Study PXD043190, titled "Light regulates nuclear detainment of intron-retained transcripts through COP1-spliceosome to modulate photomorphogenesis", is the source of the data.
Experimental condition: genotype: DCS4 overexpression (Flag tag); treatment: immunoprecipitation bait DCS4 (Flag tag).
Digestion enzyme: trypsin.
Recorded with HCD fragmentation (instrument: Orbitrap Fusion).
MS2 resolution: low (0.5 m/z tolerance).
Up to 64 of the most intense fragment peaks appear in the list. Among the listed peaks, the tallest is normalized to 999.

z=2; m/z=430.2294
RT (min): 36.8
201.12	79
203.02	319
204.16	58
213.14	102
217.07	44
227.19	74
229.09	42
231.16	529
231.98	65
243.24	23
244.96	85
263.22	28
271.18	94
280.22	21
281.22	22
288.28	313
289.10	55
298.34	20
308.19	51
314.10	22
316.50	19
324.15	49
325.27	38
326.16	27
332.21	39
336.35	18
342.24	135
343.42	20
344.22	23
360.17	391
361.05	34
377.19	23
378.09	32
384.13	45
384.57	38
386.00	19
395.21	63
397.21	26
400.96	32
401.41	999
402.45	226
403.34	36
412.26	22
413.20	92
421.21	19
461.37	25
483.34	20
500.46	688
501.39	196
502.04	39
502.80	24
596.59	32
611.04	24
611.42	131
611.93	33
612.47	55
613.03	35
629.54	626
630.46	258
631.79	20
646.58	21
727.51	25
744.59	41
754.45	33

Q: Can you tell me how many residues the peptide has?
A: It contains 7 residues.

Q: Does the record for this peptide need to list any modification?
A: No, there is none to report.

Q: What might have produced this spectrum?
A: DDEVLIR
ID confidence: 99%

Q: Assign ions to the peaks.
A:
288.28,y2
401.41,y3
500.46,y4
629.54,y5
744.59,y6
231.16,b2
360.17,b3
271.18,y2-NH3
611.42,y5-H2O
727.51,y6-NH3
213.14,b2-H2O
342.24,b3-H2O
203.02,a2
332.21,a3
361.05,b3 M+1
402.45,y3 M+1
501.39,y4 M+1
630.46,y5 M+1

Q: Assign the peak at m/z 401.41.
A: You are looking at y3 at m/z 401.41, which corresponds to the last 3 residues (LIR), charge 1+.

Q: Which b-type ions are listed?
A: b2 and b3.

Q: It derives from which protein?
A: Enoyl reductase (ER) domain-containing protein (At4g21580, A0A178V300), residues 27 to 33 (shared; other genes: 1).